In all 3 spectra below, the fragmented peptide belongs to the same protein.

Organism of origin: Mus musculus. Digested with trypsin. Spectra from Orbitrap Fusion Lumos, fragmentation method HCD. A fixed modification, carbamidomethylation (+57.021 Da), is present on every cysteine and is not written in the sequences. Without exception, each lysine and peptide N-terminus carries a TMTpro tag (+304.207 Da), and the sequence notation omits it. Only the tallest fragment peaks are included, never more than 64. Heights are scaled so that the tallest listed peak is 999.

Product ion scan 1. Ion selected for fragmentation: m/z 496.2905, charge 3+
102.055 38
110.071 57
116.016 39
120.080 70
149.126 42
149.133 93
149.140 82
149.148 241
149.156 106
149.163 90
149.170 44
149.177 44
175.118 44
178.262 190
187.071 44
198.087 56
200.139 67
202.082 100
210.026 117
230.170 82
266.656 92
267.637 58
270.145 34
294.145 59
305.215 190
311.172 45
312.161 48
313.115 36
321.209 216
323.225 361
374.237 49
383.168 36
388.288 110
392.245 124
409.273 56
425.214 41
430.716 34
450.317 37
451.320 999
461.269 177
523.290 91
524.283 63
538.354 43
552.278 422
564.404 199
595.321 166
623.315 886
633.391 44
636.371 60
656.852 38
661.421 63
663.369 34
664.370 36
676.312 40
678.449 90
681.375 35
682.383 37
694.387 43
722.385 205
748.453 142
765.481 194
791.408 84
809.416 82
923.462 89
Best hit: SCAVSNLK
ID confidence: 0.99
Alternative assignments: none close
Peak assignments:
ion	m/z
y1	451.32
y2	564.40
y3	678.45
y4	765.48
b1	392.25
b2	552.28
b3	623.32
b4	722.39
b5	809.42
b6	923.46
y3-NH3	661.42
y4-NH3	748.45
y4-H2O++	374.24
b5-H2O	791.41
a2	524.28
a3	595.32
a4	694.39
int. SN	202.08
tag ion	305.22

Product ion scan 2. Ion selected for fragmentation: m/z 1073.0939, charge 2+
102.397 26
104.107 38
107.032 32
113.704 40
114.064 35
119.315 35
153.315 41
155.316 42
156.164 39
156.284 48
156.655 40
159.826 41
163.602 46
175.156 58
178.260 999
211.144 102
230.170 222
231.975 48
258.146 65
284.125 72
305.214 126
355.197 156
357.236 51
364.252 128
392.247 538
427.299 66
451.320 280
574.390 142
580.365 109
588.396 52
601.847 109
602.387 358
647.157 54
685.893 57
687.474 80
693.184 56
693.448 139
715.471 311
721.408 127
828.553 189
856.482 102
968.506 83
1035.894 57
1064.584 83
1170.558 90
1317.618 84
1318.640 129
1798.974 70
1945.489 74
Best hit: SPLIIFSDCDLEK
ID confidence: 0.99
Alternative assignments: none close
Peak assignments:
ion	m/z
y1	451.32
y2	580.37
y3	693.45
y5	968.51
y7	1170.56
b1	392.25
b3	602.39
b4	715.47
b5	828.55
a1	364.25
a3	574.39
a4	687.47
precursor-NH3++	1064.58
int. PL	211.14
tag ion	305.21

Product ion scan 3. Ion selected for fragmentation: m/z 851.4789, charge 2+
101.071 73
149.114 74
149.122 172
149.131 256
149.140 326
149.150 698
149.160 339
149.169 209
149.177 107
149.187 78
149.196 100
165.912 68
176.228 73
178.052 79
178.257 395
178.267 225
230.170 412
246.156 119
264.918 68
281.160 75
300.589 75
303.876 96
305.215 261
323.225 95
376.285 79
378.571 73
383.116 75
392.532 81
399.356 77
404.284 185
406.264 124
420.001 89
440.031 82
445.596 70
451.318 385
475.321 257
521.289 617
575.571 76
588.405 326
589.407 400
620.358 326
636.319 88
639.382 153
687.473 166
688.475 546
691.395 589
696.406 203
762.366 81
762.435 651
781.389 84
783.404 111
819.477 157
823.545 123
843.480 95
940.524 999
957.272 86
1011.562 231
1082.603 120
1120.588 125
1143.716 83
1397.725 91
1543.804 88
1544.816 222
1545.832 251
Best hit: TDVAAPFGGMK
ID confidence: 0.99
Alternative assignments: none close
Peak assignments:
ion	m/z
y1	451.32
y3	639.38
y4	696.41
y5	843.48
y6	940.52
y7	1011.56
y8	1082.60
b1	406.26
b2	521.29
b3	620.36
b4	691.40
b5	762.44
b9	1120.59
tag ion	305.22

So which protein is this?
Mitochondrial 10-formyltetrahydrofolate dehydrogenase (Aldh1l2, Q8K009).

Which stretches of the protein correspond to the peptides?
SCAVSNLK (682-689), SPLIIFSDCDLEK (699-711), TDVAAPFGGMK (887-897).

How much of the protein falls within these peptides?
Sequence coverage is 3% (32 of 923 residues).